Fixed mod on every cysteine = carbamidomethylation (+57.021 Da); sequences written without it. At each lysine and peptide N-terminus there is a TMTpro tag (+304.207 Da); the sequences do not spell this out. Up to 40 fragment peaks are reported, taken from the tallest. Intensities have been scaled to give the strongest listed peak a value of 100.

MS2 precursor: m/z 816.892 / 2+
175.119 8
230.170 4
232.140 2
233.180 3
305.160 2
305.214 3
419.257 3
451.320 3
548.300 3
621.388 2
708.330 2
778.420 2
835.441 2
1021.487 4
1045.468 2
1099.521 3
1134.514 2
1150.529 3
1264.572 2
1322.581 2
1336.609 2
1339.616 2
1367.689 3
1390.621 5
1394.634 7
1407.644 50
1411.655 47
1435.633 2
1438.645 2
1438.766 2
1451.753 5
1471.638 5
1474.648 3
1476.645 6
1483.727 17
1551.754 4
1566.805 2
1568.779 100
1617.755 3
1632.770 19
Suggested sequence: NECM(ox)QSGALFR (90%)
Modifications: oxidation on M4
Molecular formula: C61[13C]7H110N18[15N]2O22S2
Calculated mass: 1631.7721 Da
Cleavages seen: 5 of 10
From protein: Calpain-1 catalytic subunit (CAPN1, A0A9F3QT09)
Taxon: Python bivittatus
Precursor neutral mass: 1631.769 Da
Residues the ladder does not order: Q5-F10
Fragment matches: 175.119 y1; 305.160 y2-17; 305.214 tag ion; 419.257 b1; 548.300 b2; 708.330 b3; 778.420 y7; 1021.487 y9-64; 1134.514 b8-64; 1150.529 y10-64; 1632.770 precursor

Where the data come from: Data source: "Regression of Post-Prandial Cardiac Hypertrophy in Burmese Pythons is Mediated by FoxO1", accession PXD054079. In terms of species, the sample is from Python bivittatus. Experimental condition: material: heart ventricle tissue; mixed: pooled feeding timepoints (TMT multiplex). The proteins had been digested by trypsin. The mass spectrometer was Q Exactive HF-X. Fragment m/z values are singly charged equivalents where a charge could be assigned, and as recorded otherwise.